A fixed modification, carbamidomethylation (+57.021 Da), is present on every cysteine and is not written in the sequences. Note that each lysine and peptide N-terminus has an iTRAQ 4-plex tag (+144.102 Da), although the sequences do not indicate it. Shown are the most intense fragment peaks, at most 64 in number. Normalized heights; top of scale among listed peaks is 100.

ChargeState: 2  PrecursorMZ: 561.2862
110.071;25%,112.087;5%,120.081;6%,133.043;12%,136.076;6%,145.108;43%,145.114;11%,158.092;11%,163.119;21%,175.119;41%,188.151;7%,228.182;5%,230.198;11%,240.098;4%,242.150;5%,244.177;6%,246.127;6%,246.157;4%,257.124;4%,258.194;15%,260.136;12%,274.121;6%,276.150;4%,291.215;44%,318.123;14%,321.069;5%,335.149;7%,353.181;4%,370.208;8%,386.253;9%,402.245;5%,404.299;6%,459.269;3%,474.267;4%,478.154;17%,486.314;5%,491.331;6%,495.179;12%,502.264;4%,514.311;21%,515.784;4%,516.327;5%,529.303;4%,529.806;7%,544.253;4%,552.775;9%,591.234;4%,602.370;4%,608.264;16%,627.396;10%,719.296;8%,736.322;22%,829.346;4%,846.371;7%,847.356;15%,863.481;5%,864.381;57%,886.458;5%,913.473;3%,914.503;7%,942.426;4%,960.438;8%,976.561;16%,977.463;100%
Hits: {"LQQLCCR": "99%"}
Mods: only the fixed ones | Molecular formula: C42[13C]3H80N15[15N]O13S2 | Error: -2.2 ppm | Share of listed intensity explained: 48% | Backbone bonds with an ion: 6 of 6 | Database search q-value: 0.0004 | Protein's organism: Mus musculus | Precursor neutral mass: 1120.558 Da | Order taken from the database: none
Matched peaks:
112.09 → imm(R-NH3)
133.04 → imm(C(cam))
145.11 → cleaved tag
158.09 → y1-NH3+
175.12 → y1+
230.20 → a1+
258.19 → b1+
318.12 → y2-NH3+
335.15 → y2+
370.21 → internal QQL
386.25 → b2+
478.15 → y3-NH3+
486.31 → a3+
495.18 → y3+
514.31 → b3+
552.78 → prec-NH3++
591.23 → y4-NH3+
608.26 → y4+
627.40 → b4+
719.30 → y5-NH3+
736.32 → y5+
847.36 → y6-NH3+
864.38 → y6+

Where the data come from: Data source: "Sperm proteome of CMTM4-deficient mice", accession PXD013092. The origin of the sample is Mus musculus. The sample: material: sperm; itraq mix: Cmtm4 knockout and wild type. Digested with trypsin. Tandem mass spectra were obtained on Q Exactive.